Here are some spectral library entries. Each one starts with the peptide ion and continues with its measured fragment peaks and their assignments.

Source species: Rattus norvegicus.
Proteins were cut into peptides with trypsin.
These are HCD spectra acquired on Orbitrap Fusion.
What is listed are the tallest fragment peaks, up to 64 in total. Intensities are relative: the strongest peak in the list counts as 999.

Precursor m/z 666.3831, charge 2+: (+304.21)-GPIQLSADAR
```
1203.6272/19
1202.6313/15
1200.6249/20
1175.6361/269
1174.6370/170
1171.6257/454
1170.6238/29
1157.6144/32
1154.6010/52
1153.6111/20
1102.5978/26
1100.5879/18
1099.5829/13
1086.6124/108 [b8]
1027.5542/25
971.5837/12 [b7]
970.5317/54 [y9]
932.4946/14
930.4888/15
929.4897/13
926.4768/42
900.5487/17 [b6]
813.5157/44 [b5]
760.3951/34 [y7]
746.5104/12
743.3681/19 [y7-NH3]
700.4315/135 [b4]
672.4377/14 [a4]
657.3798/15 [precursor-H2O^2]
636.3168/20
632.3365/32 [y6]
617.3963/11
572.3730/90 [b3]
549.2825/12
544.3780/63 [a3]
519.2526/27 [y5]
459.2890/13 [b2]
453.2872/21
452.2845/21 [PIQL internal]
451.3203/26
441.7719/12
424.2896/11
415.1942/12 [y4-NH3]
388.2883/12
362.2361/160 [b1]
361.1832/27 [y3]
350.7192/44
344.1567/23 [y3-NH3]
339.2029/58 [PIQ internal]
305.2146/68 [whole tag]
286.6902/16
274.1032/12 [SAD internal]
247.1533/11
246.1562/999 [y2]
232.1772/33
230.1704/55
230.1483/17
229.1297/60 [y2-NH3]
187.1078/16
183.1493/50
175.1191/143 [y1]
173.5005/42
158.0925/42 [y1-NH3]
157.1085/12 [y1-H2O]
```
Chance of being right: 99%

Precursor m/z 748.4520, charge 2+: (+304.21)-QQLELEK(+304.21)
```
1340.7799/260
1338.7705/146
1335.7622/212
1334.7618/143
1323.7609/38
1322.7614/32
1321.7528/17
1317.7404/35
1316.7469/16
1266.7318/40
1263.7247/20
1191.6888/45
1063.6312/62 [y6]
1045.5836/140 [b6]
935.5732/101 [y5]
916.5420/177 [b5]
888.5472/20 [a5]
822.4888/151 [y4]
803.4581/382 [b4]
786.4318/21 [b4-NH3]
775.4631/50 [a4]
739.9407/47 [precursor-NH3^2]
739.4471/23 [precursor-H2O^2]
731.4616/34
730.4777/26
693.4465/224 [y3]
674.4154/213 [b3]
663.3993/26
651.4361/21
646.4208/74 [a3]
635.4044/68
617.3940/332
603.2044/37
589.3994/83
580.3625/181 [y2]
575.2089/20
561.3314/329 [b2]
552.3670/44
533.3366/49 [a2]
504.3101/445
476.3151/66
451.3199/340 [y1]
450.2993/29
440.1412/79
433.2729/999 [b1]
412.1468/18
405.2782/215 [a1]
388.2880/69
371.1926/22 [QLE internal]
322.2409/52
311.0987/79
305.2144/295 [whole tag]
304.2303/15
248.1938/42
243.1338/24 [LE internal]
239.1138/22
233.1804/130
232.1768/56
230.1703/388
196.0717/18
179.1699/20
173.4985/64
173.1496/42
168.0768/53
```
Chance of being right: 98%

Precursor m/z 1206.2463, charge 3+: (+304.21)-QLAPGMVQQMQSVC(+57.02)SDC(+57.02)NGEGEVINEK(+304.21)
```
1544.7955/51
1431.7821/40
1279.6866/36
1267.1698/106
1257.6937/52 [b9]
1159.1262/38
1146.1311/290
1129.6350/98 [b8]
1092.6213/102 [y7]
1001.5767/201 [b7]
960.5317/38
906.5574/94 [y5]
902.5085/208 [b6]
878.5078/43
874.5144/53 [a6]
860.4789/204
831.4882/61
813.4089/42
807.4888/215 [y4]
771.4675/123 [b5]
749.4500/50
747.4678/341
732.4207/103
694.4050/438 [y3]
675.3994/42
661.3834/74
641.3074/80 [PGMVQQ internal]
636.3704/51
629.3503/65
617.3937/999 [b3]
616.3907/41
589.3994/60 [a3]
580.3622/148 [y2]
579.3770/39
562.3514/49 [y2-H2O]
548.3715/67
547.3400/76
546.3566/370 [b2]
518.3617/71 [a2]
513.2486/76 [PGMVQ internal]
451.3197/439 [y1]
441.1974/36
433.2726/355 [b1]
419.2567/47
418.2983/83
405.2776/58 [a1]
390.3034/49
388.2875/72
388.1643/53 [QQM internal]
385.1905/41 [PGMV internal]
371.1380/54
363.0965/43 [C(+57.02)SD internal]
357.1951/43
329.1275/53
305.2142/152 [whole tag]
286.1217/60 [PGM internal]
260.1059/60 [QM internal]
257.1242/71 [QQ internal]
240.0976/43
239.1136/39
233.1801/44
230.1700/112
228.1341/38 [VQ internal]
173.5014/192
```
Chance of being right: 99%

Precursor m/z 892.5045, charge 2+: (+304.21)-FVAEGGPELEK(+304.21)
```
1627.8833/160
1626.8792/131
1623.8700/165
1622.8749/65
1332.7268/63 [y10]
1233.6632/154 [y9]
1204.6534/100 [b9]
1162.6259/112 [y8]
1091.5664/154 [b8]
1048.5726/144
1047.5736/107
1046.5699/71
1033.5845/277 [y7]
976.5622/180 [y6]
919.5384/345 [y5]
918.5280/104
917.5297/60
883.5016/62 [precursor-H2O^2]
865.4733/285 [b6]
860.4666/66
824.3608/57
819.4604/401
818.4576/375
808.4534/164 [b5]
777.4648/138
751.4305/379 [b4]
749.4717/59
723.4349/64 [a4]
708.3333/85
707.3291/66
693.4458/186 [y3]
689.4146/349
663.3406/76
622.3876/365 [b3]
580.3622/260 [y2]
560.3726/247
551.3508/496 [b2]
533.3443/398 [b2-H2O]
532.3412/368
523.3565/145 [a2]
505.3501/133
504.3461/94
489.3354/304
452.2827/999 [b1]
451.3198/728 [y1]
433.2729/590
424.2880/332 [a1]
410.2344/62
388.2875/128
376.2516/280
348.2563/116
345.7125/78
345.2108/68
305.2144/681 [whole tag]
304.2303/66
276.1666/91
259.0927/70
244.0929/76 [EGG internal]
233.1803/193
232.1769/105
230.1702/426
183.1128/128
175.1190/72
173.5000/546
```
Chance of being right: 99%